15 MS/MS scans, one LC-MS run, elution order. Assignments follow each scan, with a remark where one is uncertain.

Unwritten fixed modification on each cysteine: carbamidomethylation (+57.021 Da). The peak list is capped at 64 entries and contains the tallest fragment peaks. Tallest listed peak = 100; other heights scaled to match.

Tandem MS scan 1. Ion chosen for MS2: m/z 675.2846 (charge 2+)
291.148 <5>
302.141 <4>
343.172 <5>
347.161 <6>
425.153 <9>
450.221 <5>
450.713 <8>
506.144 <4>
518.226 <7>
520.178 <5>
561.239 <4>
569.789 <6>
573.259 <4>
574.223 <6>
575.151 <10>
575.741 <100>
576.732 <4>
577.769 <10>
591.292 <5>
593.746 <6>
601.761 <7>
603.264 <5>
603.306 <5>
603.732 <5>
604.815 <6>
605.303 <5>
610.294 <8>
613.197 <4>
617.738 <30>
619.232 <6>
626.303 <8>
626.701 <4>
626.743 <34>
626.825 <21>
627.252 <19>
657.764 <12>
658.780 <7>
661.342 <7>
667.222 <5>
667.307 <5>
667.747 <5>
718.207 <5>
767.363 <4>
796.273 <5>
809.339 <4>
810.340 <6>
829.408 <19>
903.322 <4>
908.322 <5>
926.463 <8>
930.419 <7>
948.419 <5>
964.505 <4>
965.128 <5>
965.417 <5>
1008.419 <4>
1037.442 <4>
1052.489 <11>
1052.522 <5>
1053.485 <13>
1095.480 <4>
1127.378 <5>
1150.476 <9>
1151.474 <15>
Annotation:
m/z 575.74: y11 2+
m/z 829.41: y8
m/z 1053.49: y11-H3PO4 M+1
m/z 1052.49: y11-H3PO4
m/z 1150.48: y11
m/z 626.30: precursor-H3PO4 2+
m/z 603.31: y6
m/z 903.32: b9-H2O
m/z 1008.42: b11-H3PO4
Likeliest peptide: AQPGS[Phospho]PESSGQPK (high, 90%)

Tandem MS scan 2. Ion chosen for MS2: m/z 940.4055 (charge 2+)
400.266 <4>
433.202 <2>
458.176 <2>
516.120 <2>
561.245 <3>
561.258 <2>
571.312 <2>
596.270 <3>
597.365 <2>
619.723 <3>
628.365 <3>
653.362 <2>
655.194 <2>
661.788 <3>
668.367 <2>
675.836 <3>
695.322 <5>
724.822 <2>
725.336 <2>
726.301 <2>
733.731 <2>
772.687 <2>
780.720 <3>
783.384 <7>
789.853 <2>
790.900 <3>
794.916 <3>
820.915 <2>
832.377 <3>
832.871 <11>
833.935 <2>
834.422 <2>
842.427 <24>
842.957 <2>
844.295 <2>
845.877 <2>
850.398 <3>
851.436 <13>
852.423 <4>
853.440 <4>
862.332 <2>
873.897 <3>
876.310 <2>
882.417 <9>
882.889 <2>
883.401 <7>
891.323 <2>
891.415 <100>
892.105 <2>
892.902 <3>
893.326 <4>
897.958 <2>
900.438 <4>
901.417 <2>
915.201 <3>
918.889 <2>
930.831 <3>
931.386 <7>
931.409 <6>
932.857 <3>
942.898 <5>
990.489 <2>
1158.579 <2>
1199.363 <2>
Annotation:
m/z 891.42: precursor-H3PO4 2+
m/z 783.38: y13-H3PO4 2+
m/z 931.41: precursor-H2O 2+
m/z 695.32: y5
m/z 400.27: y3
m/z 832.38: y13 2+
m/z 844.30: y6-H2O
m/z 561.26: b5
m/z 862.33: y6
Likeliest peptide: TDSEKPFRGS[Phospho]QS[Phospho]PKR (moderate, 70%); or TDS[Phospho]EKPFRGSQS[Phospho]PKR (very low, 20%)
Same sequence; the site is what is uncertain.

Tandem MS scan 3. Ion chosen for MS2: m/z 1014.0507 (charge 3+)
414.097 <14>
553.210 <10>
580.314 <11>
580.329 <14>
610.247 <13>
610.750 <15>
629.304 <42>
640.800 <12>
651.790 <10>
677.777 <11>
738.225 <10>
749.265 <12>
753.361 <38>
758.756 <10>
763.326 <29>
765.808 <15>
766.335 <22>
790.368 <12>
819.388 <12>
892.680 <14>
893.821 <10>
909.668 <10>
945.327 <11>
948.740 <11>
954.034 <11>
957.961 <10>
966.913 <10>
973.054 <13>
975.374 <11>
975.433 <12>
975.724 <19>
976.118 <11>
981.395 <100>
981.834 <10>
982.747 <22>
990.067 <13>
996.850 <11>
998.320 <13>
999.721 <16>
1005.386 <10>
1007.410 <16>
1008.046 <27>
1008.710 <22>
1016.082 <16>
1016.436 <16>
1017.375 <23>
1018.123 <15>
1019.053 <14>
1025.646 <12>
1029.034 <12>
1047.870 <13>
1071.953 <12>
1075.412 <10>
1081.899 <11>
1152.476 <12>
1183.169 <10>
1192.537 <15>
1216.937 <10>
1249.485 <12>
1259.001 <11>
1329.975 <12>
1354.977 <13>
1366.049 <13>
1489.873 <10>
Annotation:
m/z 981.40: precursor-H3PO4 3+
m/z 753.36: y7
m/z 1008.05: precursor-H2O 3+
m/z 1017.38: b19 2+
m/z 1007.41: y9
m/z 1192.54: b12-H3PO4
m/z 610.75: y11 2+ M+1
m/z 610.25: y11 2+
m/z 975.37: y19 2+
m/z 945.33: b8-NH3
m/z 553.21: y10-NH3 2+
Likeliest peptide: S[Phospho]PEGPREEEAAGGEEESPDSS[Phospho]PHGEASR (low, 45%); or S[Phospho]PEGPREEEAAGGEEESPDS[Phospho]SPHGEASR (very low, 10%); or SPEGPREEEAAGGEEES[Phospho]PDSS[Phospho]PHGEASR (very low, 5%)
Same sequence; the site is what is uncertain.

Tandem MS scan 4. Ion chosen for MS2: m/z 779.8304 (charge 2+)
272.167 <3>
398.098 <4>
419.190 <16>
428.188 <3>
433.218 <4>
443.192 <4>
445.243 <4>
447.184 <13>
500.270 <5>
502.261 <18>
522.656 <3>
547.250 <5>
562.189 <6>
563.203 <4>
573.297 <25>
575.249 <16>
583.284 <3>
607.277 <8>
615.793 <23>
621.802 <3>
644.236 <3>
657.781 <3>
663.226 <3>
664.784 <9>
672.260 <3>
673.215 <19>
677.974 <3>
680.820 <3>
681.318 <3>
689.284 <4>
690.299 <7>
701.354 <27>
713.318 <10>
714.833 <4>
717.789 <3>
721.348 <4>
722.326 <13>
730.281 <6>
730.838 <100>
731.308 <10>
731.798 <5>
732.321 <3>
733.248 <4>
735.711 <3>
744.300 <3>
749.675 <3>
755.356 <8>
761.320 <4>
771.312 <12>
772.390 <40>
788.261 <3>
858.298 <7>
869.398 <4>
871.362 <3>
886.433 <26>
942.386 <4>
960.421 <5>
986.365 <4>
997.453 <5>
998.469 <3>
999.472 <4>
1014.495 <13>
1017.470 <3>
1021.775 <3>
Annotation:
m/z 730.84: precursor-H3PO4 2+
m/z 772.39: y8
m/z 701.35: y7
m/z 886.43: y9
m/z 573.30: y6
m/z 615.79: y12-H3PO4 2+
m/z 673.22: b5
m/z 502.26: y5
m/z 575.25: b5-H3PO4
m/z 1014.50: y10
m/z 447.18: b4-H3PO4
m/z 771.31: precursor-NH3 2+
m/z 664.78: y12 2+
m/z 755.36: y8-NH3
m/z 858.30: b7
m/z 997.45: y10-NH3
m/z 398.10: b3
m/z 869.40: y9-NH3
m/z 986.37: b8
m/z 689.28: b6-H3PO4
m/z 445.24: y4
Likeliest peptide: TES[Phospho]FQNAQAGSNPK (high, 95%); or T[Phospho]ESFQNAQAGSNPK (very low, 5%)
Same sequence; the site is what is uncertain.

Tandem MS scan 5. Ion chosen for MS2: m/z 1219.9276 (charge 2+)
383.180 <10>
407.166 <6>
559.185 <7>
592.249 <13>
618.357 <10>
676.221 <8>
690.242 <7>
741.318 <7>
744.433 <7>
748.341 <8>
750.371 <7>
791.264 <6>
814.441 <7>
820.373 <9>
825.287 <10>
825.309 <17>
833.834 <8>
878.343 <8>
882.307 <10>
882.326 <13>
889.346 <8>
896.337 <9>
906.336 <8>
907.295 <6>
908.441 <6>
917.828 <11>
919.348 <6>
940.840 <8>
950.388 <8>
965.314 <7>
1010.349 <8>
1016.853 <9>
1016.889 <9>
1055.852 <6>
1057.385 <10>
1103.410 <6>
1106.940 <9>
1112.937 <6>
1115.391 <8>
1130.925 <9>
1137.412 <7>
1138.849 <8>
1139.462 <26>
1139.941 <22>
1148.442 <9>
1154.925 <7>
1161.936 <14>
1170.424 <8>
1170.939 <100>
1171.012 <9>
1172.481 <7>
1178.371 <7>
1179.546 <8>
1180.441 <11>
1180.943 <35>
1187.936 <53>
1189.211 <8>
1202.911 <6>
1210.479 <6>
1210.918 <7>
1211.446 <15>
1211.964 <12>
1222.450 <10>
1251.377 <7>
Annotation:
m/z 1170.94: precursor-H3PO4 2+
m/z 1187.94: precursor-CH4SO 2+
m/z 882.33: y14 2+
m/z 592.25: y4
m/z 676.22: b5
m/z 1010.35: y8
m/z 1210.92: precursor-H2O 2+
m/z 690.24: y5-NH3
m/z 791.26: b6
Likeliest peptide: YYM[Oxidation]SDDISRDS[Phospho]DGMDEQCR (low, 45%); or YYM[Oxidation]SDDIS[Phospho]RDSDGMDEQCR (very low, 15%)
Same sequence; the site is what is uncertain.

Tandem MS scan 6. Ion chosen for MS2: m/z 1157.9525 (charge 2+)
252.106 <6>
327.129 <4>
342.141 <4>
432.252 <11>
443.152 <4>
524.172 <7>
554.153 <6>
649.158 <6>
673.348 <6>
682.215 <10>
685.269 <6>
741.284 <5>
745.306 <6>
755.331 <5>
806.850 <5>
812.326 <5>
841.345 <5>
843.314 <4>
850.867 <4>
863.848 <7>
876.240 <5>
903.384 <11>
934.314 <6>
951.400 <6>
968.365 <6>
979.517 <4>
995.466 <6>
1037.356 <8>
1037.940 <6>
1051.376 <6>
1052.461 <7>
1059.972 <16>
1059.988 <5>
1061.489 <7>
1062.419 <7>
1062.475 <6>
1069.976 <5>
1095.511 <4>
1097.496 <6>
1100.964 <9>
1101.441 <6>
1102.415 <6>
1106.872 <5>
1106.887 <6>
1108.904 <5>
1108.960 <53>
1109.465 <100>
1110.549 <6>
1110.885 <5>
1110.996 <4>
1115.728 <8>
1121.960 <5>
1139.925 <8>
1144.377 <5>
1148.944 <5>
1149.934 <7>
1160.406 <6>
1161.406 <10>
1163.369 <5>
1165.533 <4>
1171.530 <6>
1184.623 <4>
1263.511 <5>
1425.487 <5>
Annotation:
m/z 1109.47: precursor-H3PO4 2+ M+1
m/z 1108.96: precursor-H3PO4 2+
m/z 432.25: y4
m/z 682.22: b6
m/z 554.15: b4
m/z 1148.94: precursor-H2O 2+
m/z 1095.51: y10
Likeliest peptide: RDS[Phospho]DGANSVAS[Phospho]YENEGASGIR (very low, 30%); or RDS[Phospho]DGANS[Phospho]VASYENEGASGIR (very low, 15%); or RDSDGANS[Phospho]VAS[Phospho]YENEGASGIR (very low, 10%)
Same sequence; the site is what is uncertain.

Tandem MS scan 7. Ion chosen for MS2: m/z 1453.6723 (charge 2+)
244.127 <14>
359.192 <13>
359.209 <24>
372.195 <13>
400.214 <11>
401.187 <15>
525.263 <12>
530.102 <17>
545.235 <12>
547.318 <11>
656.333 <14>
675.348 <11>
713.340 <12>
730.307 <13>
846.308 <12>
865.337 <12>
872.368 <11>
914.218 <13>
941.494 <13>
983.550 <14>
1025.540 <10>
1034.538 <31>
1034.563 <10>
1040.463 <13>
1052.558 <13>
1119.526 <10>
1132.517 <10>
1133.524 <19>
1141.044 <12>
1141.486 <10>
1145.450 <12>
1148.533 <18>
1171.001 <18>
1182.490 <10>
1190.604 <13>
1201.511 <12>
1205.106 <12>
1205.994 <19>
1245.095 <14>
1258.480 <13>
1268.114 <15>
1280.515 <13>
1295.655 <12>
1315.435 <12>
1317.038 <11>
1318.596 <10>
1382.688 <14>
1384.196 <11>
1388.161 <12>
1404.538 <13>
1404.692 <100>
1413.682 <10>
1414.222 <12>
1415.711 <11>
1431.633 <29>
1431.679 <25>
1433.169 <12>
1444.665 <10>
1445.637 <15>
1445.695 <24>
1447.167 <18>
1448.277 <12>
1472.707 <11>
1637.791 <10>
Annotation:
m/z 1404.69: precursor-H3PO4 2+
m/z 1034.54: b10-H3PO4
m/z 1431.63: b13
m/z 1148.53: y21 2+
m/z 401.19: b4
m/z 1245.10: y23-NH3 2+
m/z 656.33: y5-H2O
m/z 1040.46: y19-H2O 2+
m/z 941.49: y8
m/z 525.26: PVAEQ internal
m/z 1388.16: y26 2+
m/z 400.21: y3-NH3
m/z 1025.54: y9-NH3
m/z 1444.67: precursor-H2O 2+
m/z 1132.52: b10
Likeliest peptide: MAPTPIPTRS[Phospho]PSDSSTASTPVAEQIER (low, 40%); or MAPTPIPTRSPS[Phospho]DSSTASTPVAEQIER (very low, 5%)
Same sequence; the site is what is uncertain.

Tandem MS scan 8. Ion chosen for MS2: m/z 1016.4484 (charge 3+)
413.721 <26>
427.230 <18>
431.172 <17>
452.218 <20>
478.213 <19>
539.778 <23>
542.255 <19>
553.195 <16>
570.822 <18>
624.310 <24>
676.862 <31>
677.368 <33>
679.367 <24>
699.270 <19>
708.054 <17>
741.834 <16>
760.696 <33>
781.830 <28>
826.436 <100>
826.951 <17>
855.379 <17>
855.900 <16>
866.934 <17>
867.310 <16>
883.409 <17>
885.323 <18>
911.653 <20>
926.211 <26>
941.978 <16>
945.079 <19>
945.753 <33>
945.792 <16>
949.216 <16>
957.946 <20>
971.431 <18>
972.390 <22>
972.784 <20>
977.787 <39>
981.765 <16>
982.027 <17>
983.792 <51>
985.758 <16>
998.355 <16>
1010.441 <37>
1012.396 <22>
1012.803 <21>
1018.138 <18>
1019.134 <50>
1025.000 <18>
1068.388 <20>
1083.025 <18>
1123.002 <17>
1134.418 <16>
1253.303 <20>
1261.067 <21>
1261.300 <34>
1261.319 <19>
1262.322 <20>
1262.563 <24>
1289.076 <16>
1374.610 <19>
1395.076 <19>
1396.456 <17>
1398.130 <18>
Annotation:
m/z 826.44: y15 2+
m/z 983.79: precursor-H3PO4 3+
m/z 1010.44: precursor-H2O 3+
m/z 677.37: y12 2+ M+1
m/z 676.86: y12 2+
m/z 1068.39: b12-H3PO4
m/z 542.26: b6-H3PO4
m/z 570.82: y10 2+
m/z 885.32: b9
m/z 1396.46: b14
m/z 867.31: b9-H2O
m/z 553.20: b5
Likeliest peptide: T[Phospho]NSGISSASGGS[Phospho]TEPTTPDSERPAQALLR (very low, 15%); or T[Phospho]NSGISSAS[Phospho]GGSTEPTTPDSERPAQALLR (very low, 10%); or TNS[Phospho]GISSAS[Phospho]GGSTEPTTPDSERPAQALLR (very low, 10%); or TNS[Phospho]GISSASGGS[Phospho]TEPTTPDSERPAQALLR (very low, 10%)
Same sequence; the site is what is uncertain.

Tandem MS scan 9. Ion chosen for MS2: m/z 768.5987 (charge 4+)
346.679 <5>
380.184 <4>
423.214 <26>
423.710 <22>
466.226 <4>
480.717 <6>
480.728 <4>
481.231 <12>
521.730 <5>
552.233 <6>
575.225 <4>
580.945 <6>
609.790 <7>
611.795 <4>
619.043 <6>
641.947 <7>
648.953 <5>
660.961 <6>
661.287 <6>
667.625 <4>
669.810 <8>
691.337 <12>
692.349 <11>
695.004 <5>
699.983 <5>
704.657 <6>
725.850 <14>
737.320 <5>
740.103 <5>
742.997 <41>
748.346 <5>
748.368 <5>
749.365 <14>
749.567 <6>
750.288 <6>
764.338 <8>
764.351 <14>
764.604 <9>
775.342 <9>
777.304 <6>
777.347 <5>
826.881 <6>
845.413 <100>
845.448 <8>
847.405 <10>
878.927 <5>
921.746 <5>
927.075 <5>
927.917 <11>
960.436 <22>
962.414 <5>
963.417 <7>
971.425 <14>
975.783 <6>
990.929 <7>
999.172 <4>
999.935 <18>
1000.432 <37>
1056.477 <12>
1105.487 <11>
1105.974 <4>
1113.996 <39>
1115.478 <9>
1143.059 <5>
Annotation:
m/z 845.41: y9
m/z 743.00: b20 3+
m/z 1114.00: b20 2+
m/z 1000.43: b18 2+ M+1
m/z 423.21: y9 2+
m/z 960.44: y10
m/z 999.94: b18 2+
m/z 971.43: b17 2+
m/z 725.85: b12 2+
m/z 764.35: precursor-NH3 4+
m/z 1056.48: b19 2+
m/z 691.34: y7
m/z 927.92: b16 2+
m/z 1105.49: b20-NH3 2+
m/z 764.60: precursor-NH3 4+ M+1
m/z 775.34: b21 3+
m/z 990.93: b18-H2O 2+
m/z 704.66: b19 3+
m/z 975.78: b28 3+
m/z 826.88: b14 2+
m/z 962.41: b17-H2O 2+
m/z 748.37: y8
m/z 878.93: b16-H3PO4 2+
m/z 466.23: y4
m/z 480.73: y10 2+
Likeliest peptide: GHQVHKS[Phospho]WPLSISDSDSGLDPGPGAGDFK (high, 85%); or GHQVHKSWPLS[Phospho]ISDSDSGLDPGPGAGDFK (very low, 5%)
Same sequence; the site is what is uncertain.

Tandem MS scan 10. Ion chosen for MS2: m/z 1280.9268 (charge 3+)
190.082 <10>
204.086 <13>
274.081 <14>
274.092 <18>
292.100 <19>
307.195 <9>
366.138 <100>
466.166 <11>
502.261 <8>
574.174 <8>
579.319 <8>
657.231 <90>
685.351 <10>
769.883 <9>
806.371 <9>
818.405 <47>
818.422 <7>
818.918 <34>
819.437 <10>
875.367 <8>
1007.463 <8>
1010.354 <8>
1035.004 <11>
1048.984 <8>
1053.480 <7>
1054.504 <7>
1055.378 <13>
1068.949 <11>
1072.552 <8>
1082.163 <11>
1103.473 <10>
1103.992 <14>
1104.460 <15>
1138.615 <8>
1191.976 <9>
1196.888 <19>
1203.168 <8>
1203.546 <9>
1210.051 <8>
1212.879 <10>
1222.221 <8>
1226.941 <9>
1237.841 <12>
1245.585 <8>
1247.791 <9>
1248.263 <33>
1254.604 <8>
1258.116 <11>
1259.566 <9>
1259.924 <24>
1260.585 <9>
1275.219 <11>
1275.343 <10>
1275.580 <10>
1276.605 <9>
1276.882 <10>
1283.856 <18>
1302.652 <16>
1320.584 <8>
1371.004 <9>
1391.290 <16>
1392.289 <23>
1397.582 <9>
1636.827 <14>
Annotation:
m/z 818.41: y15 2+
m/z 1248.26: precursor-H3PO4 3+
m/z 1302.65: y12
m/z 466.17: b4
m/z 1103.47: b22 2+
m/z 769.88: y14 2+
m/z 1072.55: y10
m/z 502.26: y4
m/z 1320.58: b26 2+
m/z 1054.50: b22-H3PO4 2+
Likeliest peptide: NIS[Phospho]AGSLGSLLGHHHGQGAESDPHVTEPLM[Oxidation]GGVPETR (very low, 35%); or NISAGS[Phospho]LGSLLGHHHGQGAESDPHVTEPLM[Oxidation]GGVPETR (very low, 10%); or NISAGSLGS[Phospho]LLGHHHGQGAESDPHVTEPLM[Oxidation]GGVPETR (very low, 10%)
Same sequence; the site is what is uncertain.

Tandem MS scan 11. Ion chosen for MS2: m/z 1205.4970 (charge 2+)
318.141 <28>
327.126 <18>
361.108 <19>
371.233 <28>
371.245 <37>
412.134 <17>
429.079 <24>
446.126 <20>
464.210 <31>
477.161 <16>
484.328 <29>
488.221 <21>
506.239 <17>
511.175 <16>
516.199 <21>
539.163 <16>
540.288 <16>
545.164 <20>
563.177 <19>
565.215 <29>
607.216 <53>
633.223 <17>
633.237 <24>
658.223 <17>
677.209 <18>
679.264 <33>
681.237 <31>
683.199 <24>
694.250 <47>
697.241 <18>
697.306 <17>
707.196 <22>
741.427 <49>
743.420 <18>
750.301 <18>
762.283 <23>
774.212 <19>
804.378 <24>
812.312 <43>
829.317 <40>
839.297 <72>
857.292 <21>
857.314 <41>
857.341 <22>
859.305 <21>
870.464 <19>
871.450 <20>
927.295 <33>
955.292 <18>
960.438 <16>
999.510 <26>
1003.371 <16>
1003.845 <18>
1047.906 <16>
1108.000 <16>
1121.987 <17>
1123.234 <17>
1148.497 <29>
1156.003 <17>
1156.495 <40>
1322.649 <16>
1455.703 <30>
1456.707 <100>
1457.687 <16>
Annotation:
m/z 607.22: b5-H3PO4
m/z 741.43: y7
m/z 694.25: b6-H3PO4
m/z 857.31: b7-H3PO4
m/z 1156.50: precursor-H3PO4 2+
m/z 371.25: y3
m/z 927.30: a7
m/z 1455.70: y13
m/z 484.33: y4
m/z 318.14: b3-H3PO4
m/z 999.51: y9
m/z 545.16: b4
m/z 870.46: y8
m/z 774.21: b6-H2O
m/z 955.29: b7
Likeliest peptide: T[Phospho]FSECSYPETEEEGEALPVR (moderate, 80%); or TFS[Phospho]ECSYPETEEEGEALPVR (very low, 15%)
Same sequence; the site is what is uncertain.

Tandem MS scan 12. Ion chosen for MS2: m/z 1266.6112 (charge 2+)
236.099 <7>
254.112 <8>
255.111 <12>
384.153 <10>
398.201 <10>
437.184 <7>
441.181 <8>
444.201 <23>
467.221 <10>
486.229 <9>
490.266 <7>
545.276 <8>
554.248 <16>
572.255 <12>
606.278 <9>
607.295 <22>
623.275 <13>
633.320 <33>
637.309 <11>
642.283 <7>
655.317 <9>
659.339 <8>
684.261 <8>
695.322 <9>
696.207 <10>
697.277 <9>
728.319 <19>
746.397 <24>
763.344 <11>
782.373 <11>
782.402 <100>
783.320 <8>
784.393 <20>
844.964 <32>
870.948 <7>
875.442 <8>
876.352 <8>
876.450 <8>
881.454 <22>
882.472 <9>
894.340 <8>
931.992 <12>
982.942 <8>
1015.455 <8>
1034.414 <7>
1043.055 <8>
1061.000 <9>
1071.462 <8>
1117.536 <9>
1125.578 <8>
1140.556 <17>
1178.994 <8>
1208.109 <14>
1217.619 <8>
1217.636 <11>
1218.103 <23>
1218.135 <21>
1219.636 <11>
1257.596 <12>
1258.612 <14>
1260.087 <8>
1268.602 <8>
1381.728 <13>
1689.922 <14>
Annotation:
m/z 782.40: y6
m/z 844.96: y15 2+
m/z 444.20: y3
m/z 881.45: y7
m/z 554.25: y4-H2O
m/z 1381.73: y12
m/z 931.99: y17 2+
m/z 572.26: y4
m/z 1257.60: precursor-H2O 2+
m/z 1217.62: precursor-H3PO4 2+
Likeliest peptide: S[Phospho]SSGTGLSSPPLATQTVVPLQHCK (low, 55%); or SS[Phospho]SGTGLSSPPLATQTVVPLQHCK (very low, 15%); or SSS[Phospho]GTGLSSPPLATQTVVPLQHCK (very low, 10%)
Same sequence; the site is what is uncertain.

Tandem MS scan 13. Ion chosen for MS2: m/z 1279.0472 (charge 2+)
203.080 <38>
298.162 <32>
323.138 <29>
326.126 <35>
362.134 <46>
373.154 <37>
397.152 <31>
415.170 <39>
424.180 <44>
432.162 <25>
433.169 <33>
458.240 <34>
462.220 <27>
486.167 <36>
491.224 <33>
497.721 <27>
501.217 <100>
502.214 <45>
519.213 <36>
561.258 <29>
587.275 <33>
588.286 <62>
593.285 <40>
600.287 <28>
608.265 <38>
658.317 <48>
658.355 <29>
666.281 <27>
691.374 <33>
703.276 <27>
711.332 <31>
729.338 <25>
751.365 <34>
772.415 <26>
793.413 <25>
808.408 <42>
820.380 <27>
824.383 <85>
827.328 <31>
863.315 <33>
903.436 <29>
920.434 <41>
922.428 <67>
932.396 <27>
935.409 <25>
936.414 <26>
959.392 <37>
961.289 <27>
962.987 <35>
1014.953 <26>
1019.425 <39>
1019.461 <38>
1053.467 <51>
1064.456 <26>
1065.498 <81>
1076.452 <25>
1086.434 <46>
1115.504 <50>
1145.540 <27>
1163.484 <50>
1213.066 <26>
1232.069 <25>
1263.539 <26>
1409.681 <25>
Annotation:
m/z 501.22: b5-H2O
m/z 824.38: y8-H3PO4
m/z 1065.50: y11-H3PO4
m/z 1163.48: y11
m/z 658.32: y6
m/z 920.43: b9-NH3
m/z 1019.43: y9
m/z 519.21: b5
m/z 587.28: y5
m/z 666.28: b6
m/z 1076.45: y10
Likeliest peptide: NVM[Oxidation]SAFGLTDDQVSGPPS[Phospho]APAEDR (high, 90%)

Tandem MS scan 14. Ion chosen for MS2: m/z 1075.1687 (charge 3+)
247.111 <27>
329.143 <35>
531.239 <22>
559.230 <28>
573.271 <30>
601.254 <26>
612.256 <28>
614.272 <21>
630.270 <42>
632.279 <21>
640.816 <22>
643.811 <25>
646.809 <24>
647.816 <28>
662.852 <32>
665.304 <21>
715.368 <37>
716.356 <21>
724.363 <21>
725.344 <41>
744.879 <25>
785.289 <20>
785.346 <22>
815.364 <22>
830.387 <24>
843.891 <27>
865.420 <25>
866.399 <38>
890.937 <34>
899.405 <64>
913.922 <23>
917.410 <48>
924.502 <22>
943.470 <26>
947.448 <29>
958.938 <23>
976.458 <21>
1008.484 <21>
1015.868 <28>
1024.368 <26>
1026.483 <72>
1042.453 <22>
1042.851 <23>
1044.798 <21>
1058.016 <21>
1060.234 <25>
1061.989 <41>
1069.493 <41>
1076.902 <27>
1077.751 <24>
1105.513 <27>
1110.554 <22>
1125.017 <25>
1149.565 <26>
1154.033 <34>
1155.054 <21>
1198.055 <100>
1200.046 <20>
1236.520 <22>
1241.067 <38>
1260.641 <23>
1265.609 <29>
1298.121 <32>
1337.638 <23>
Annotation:
m/z 1026.48: y18 2+
m/z 899.41: b10-H2O
m/z 917.41: b10
m/z 630.27: b7
m/z 1061.99: y19 2+
m/z 1069.49: precursor-NH3 3+
m/z 725.34: b8-H2O
m/z 1241.07: y23 2+
m/z 1154.03: b24 2+
m/z 559.23: b6
m/z 612.26: b7-H2O
m/z 1105.51: y20 2+
m/z 830.39: b9
m/z 531.24: a6
m/z 815.36: y14 2+
Likeliest peptide: EGLSGDALSSPSAPEPVVGTPDDKLDADY[Phospho]IK (moderate, 80%); or EGLSGDALSSPSAPEPVVGT[Phospho]PDDKLDADYIK (very low, 5%)
Same sequence; the site is what is uncertain.

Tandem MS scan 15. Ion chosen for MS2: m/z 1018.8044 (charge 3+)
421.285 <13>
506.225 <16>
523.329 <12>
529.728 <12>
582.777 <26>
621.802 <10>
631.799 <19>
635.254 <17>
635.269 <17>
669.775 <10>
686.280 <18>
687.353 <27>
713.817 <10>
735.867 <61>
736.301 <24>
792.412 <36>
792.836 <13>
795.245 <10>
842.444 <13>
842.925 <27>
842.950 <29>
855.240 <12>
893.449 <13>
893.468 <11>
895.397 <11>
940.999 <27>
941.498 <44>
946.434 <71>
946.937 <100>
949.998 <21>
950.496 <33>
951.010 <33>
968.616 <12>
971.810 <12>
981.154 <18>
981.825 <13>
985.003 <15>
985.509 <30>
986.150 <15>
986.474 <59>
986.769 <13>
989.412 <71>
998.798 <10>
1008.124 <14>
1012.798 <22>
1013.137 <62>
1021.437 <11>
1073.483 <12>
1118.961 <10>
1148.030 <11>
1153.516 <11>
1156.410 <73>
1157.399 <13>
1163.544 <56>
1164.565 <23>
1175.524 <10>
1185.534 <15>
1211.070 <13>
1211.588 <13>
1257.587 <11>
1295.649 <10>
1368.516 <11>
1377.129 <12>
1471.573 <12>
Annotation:
m/z 946.94: y16 2+ M+1
m/z 1156.41: y9
m/z 989.41: y8
m/z 946.43: y16 2+
m/z 1013.14: precursor-NH3 3+
m/z 735.87: b13 2+
m/z 1163.54: b10
m/z 941.50: b17-H2O 2+ M+1
m/z 792.41: b14 2+
m/z 950.50: b17 2+ M+1
m/z 842.95: b15 2+
m/z 687.35: b6
m/z 941.00: b17-H2O 2+
m/z 736.30: y12 2+
m/z 1012.80: precursor-H2O 3+
m/z 950.00: b17 2+
m/z 635.25: y10 2+
m/z 635.27: y5
m/z 506.23: y4
m/z 986.15: precursor-H3PO4 3+
m/z 792.84: y13 2+
m/z 1471.57: y12
m/z 529.73: y9-H3PO4 2+
m/z 893.47: b16 2+
m/z 621.80: b11-H2O 2+
m/z 1175.52: y20-H2O 2+
Likeliest peptide: AHLDHIPDYTPPLLTTIS[Phospho]PEQESDER (high, 90%)

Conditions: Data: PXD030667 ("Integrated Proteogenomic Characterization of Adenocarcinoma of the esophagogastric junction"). Sample: Homo sapiens. Tissue ground in liquid nitrogen, Triton X-100 lysis, TCA precipitation, trypsin digestion; IMAC phosphopeptide enrichment for phosphoproteome; nanoElute nanoLC on 25 cm C18 column, timsTOF Pro in PASEF mode. Digestion: trypsin.